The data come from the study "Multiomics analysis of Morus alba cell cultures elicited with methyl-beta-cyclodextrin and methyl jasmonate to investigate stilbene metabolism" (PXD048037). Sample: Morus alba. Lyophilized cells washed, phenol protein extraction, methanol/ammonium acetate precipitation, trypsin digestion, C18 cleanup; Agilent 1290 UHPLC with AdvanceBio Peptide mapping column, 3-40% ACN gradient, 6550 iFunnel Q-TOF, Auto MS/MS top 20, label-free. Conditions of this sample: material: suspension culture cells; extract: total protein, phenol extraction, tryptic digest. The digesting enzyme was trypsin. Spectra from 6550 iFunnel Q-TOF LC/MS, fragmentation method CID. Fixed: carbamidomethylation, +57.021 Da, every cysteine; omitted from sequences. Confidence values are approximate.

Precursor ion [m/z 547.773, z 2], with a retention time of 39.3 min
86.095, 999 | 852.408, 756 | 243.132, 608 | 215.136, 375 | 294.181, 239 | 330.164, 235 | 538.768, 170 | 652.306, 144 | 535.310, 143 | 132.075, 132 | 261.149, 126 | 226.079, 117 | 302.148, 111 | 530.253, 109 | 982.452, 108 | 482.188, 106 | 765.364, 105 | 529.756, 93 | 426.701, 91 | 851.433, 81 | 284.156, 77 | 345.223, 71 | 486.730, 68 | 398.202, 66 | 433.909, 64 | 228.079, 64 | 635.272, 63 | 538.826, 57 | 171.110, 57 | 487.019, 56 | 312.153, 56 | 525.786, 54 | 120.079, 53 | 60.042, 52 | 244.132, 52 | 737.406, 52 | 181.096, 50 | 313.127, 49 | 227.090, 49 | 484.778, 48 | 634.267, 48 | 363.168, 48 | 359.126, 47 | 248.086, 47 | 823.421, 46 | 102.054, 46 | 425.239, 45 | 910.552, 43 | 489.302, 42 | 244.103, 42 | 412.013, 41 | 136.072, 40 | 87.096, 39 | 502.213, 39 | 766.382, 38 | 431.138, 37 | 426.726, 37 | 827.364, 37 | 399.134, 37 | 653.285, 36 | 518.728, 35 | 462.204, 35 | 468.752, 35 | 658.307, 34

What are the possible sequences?
LESINDEFK (confidence 0.90)

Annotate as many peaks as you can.
294.181: y2+ | 652.306: y5+ | 765.364: y6+ | 852.408: y7+ | 426.701: y7++ | 243.132: b2+ | 330.164: b3+ | 634.267: y5-H2O+ | 635.272: y5-NH3+ | 312.153: b3-H2O+ | 425.239: b4-H2O+ | 215.136: a2+ | 538.768: prec-H2O++ | 86.095: imm. L/I | 102.054: imm. E | 120.079: imm. F

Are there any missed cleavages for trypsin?
Missed cleavages: none.